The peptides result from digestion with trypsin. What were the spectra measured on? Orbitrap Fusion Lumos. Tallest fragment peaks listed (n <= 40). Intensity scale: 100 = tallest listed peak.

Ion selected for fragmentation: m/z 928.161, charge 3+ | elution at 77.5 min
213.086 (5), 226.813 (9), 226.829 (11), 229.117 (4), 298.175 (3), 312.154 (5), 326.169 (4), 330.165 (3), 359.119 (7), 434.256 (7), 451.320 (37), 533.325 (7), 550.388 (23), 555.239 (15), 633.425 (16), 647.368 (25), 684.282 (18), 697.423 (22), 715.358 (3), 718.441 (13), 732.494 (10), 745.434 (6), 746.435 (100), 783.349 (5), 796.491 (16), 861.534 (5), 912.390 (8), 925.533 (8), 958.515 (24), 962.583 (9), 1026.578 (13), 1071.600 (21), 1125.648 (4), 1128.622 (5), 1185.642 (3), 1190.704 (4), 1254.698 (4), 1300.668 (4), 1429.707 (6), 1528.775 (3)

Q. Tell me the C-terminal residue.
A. Lysine (K).

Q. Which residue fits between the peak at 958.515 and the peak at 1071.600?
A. Observed difference: 113.085. Matching residue: leucine or isoleucine (L/I). Residue mass: 113.084.

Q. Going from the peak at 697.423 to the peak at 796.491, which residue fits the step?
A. A residue mass of 99.068, that of valine (V), matches the observed gap of 99.068.

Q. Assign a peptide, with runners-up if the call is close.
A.
1. (+304.21)-EVNVPDIGGDEVEVTEVM(+15.99)VK(+304.21) [0.99]

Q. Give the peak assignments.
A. 213.086 is internal-PD | 229.117 is internal-DI | 312.154 is internal-VPD | 326.169 is internal-PDI | 330.165 is internal-EVT | 359.119 is internal-GGDE | 434.256 is b1 | 451.320 is y1 | 533.325 is b2 | 550.388 is y2 | 555.239 is internal-PDIGGD | 633.425 is y3-CH4SO | 647.368 is b3 | 697.423 is y3 | 718.441 is a4 | 732.494 is y4-CH4SO | 746.435 is b4 | 796.491 is y4 | 861.534 is y5-CH4SO | 925.533 is y5 | 958.515 is b6 | 962.583 is y6-CH4SO | 1026.578 is y6 | 1071.600 is b7 | 1125.648 is y7 | 1128.622 is b8 | 1185.642 is b9 | 1254.698 is y8 | 1300.668 is b10 | 1429.707 is b11 | 1528.775 is b12

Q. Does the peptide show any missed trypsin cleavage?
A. Zero.

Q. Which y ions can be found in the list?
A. y1, y2, y3, y4, y5, y6, y7 and y8.

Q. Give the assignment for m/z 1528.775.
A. The peak at m/z 1528.775 is the ion b12, which here means the first 12 residues (EVNVPDIGGDEV), charge 1+.

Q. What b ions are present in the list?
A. b1, b2, b3, b4, b6, b7, b8, b9, b10, b11 and b12.